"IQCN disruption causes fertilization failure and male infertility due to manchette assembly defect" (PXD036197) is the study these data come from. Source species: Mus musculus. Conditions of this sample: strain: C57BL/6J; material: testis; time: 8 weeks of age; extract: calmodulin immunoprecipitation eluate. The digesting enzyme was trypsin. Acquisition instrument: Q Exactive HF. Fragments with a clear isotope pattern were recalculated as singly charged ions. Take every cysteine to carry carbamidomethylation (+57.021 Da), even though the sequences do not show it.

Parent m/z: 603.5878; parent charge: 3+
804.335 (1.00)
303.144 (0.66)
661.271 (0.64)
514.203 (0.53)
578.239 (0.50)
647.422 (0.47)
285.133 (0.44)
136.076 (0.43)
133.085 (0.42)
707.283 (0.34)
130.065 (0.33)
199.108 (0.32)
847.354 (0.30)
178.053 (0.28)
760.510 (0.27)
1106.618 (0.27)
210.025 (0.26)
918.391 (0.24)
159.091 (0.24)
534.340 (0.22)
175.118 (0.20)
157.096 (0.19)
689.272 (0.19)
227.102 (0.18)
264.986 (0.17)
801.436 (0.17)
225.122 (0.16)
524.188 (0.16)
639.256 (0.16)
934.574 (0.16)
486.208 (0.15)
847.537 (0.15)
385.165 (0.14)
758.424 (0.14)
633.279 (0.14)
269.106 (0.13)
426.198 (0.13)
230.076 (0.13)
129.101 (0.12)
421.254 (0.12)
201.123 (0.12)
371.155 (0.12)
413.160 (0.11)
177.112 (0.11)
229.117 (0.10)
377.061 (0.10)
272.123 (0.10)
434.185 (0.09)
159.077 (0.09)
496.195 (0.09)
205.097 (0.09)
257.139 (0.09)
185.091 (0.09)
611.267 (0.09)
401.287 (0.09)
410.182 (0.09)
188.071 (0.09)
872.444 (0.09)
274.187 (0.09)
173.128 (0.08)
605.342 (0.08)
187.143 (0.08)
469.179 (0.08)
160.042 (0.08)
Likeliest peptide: DNFHFWASPEGSMHF (prob. 0.99)
Mods: none | Precursor mass error: +0.2 ppm | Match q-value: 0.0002 | Source protein: Calicin (Ccin, Q8CDE2) | Residues: 158-172 | Taxon: Mus musculus | Observed mass: 1807.742 Da | Termini: one end was not made by the enzyme | Residues whose order the peaks leave open: D1-N2, F3-H4, G11-S12, H14-F15
Fragment annotation:
159.09 → imm(W)
230.08 → b2
285.13 → y2-H2O
303.14 → y2
371.16 → internal-SPEG
413.16 → internal-GSMH
434.19 → y3
486.21 → a4
496.20 → b4-H2O
514.20 → b4
578.24 → y5
633.28 → a5
639.26 → internal-PEGSMH
661.27 → b5
689.27 → y6-H2O
707.28 → y6
804.34 → y7
847.35 → b6
918.39 → b7